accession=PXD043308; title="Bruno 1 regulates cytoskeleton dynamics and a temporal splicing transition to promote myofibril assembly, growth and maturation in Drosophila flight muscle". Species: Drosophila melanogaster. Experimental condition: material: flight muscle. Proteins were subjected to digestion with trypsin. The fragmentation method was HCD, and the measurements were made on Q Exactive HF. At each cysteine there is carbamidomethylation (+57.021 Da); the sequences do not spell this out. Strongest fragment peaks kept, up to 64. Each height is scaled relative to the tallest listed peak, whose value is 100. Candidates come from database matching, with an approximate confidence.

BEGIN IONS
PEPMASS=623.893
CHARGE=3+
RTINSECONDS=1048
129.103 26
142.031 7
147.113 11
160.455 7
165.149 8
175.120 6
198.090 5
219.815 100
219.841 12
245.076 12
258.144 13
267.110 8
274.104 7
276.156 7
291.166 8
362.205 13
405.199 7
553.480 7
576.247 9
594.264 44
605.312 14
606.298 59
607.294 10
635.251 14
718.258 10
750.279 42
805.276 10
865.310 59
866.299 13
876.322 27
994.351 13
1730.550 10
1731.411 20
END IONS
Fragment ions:
129.103 y1-H2O+
147.113 y1+
258.144 y2-H2O+
274.104 b3+
276.156 y2+
405.199 y3+
635.251 y5+
750.279 y6+
865.310 y7+
876.322 b8+
994.351 y8+
Sequences that fit:
* ASDKDDEDEDDDDEEK	99%
Modified residues: none
Formula: C70H104N18O42
Calculated monoisotopic mass: 1868.6555 Da
Backbone bonds with an ion: 8 of 15
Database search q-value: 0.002
Protein: Calreticulin (Calr, P29413)
Position in protein: 375-390
Order not shown by the fragments: A1-D3, K4-D8